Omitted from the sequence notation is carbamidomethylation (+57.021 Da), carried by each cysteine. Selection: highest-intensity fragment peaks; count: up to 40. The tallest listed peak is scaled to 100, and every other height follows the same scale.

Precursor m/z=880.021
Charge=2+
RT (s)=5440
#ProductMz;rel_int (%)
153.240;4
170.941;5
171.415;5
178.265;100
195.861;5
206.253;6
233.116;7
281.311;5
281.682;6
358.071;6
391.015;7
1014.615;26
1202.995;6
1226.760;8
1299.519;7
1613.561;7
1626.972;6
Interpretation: GALQYLVPILTQTLTK (60%)
Precursor neutral mass: 1758.027 Da
What each peak is: 1014.62 -> y9, 1226.76 -> y11

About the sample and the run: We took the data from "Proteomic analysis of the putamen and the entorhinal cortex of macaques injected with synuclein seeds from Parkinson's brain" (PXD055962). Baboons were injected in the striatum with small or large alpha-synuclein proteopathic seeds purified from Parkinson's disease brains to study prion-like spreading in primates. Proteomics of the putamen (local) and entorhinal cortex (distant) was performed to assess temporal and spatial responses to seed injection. Proteins were subjected to digestion with trypsin. Setup: Orbitrap Fusion Lumos, HCD.